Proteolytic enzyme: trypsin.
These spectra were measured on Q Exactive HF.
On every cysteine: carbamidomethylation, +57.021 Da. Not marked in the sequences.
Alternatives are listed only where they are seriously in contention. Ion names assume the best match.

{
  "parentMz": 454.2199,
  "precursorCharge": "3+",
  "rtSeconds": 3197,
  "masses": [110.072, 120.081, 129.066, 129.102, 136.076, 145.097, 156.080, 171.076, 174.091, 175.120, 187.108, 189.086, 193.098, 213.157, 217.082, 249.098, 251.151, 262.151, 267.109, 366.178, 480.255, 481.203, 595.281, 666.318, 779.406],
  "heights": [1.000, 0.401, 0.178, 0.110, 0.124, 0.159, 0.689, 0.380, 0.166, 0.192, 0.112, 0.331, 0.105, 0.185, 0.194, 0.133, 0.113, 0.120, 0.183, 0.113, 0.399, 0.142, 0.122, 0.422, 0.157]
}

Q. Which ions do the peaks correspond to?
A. 175.120 y1; 262.151 y2; 480.255 y4; 595.281 y5; 666.318 y6; 779.406 y7; 217.082 b2; 189.086 a2; 249.098 int. EH-H2O; 251.151 int. HI; 267.109 int. EH; 366.178 int. VEH; 481.203 int. DVEH; 110.072 immonium H; 120.081 immonium F

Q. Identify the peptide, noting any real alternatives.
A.
#1 TDVEHIADAFSR (99%)

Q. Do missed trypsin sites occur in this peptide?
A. Missed sites: 0.

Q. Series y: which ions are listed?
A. y1, y2, y4, y5, y6 and y7.

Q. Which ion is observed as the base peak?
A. The ion immonium H gives the peak at m/z 110.072; it corresponds to the immonium ion of histidine.

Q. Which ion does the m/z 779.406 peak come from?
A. You are looking at y7 at m/z 779.406, which corresponds to the last 7 residues (IADAFSR), charge 1+.